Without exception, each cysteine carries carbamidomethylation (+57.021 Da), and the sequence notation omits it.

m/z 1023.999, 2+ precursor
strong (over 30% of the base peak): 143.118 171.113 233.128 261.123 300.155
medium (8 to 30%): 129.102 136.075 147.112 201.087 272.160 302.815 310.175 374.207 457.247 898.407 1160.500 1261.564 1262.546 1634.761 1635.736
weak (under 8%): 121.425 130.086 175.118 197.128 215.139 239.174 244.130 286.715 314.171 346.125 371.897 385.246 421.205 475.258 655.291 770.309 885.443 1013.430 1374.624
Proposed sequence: VAELPYITFDKDSEEYK (0.99)
Modified residues: none | Elemental formula: C94H139N19O32 | Explained intensity: 85% | Bond coverage: 12 of 16 | From protein: Pyruvate dehydrogenase E1 component (aceE, B4F0Y8) | Residues: 435-451 | Protein's organism: Proteus mirabilis
Peak assignments: [(129.102, "y1-18"), (130.086, "y1-17"), (136.075, "imm Y"), (143.118, "a2"), (147.112, "y1"), (171.113, "b2"), (197.128, "internal IT-18"), (201.087, "internal AE"), (215.139, "internal IT"), (233.128, "internal PY-28"), (244.130, "internal DK"), (261.123, "internal PY"), (272.160, "a3"), (300.155, "b3"), (310.175, "y2"), (314.171, "internal AEL"), (346.125, "internal SEE"), (374.207, "internal LPY"), (421.205, "y3-18"), (655.291, "y5"), (770.309, "y6"), (898.407, "y7"), (1013.430, "y8"), (1160.500, "y9"), (1261.564, "y10"), (1374.624, "y11"), (1634.761, "y13")]

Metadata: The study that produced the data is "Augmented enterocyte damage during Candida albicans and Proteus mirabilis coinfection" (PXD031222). Species in the dataset: Candida albicans and Proteus mirabilis HI4320. Sample conditions: strain: HI4320; medium: KBM cell culture medium; treatment: none (unconditioned medium); time: 5 h. Protease for the digest: trypsin. Spectrometer: Q Exactive HF.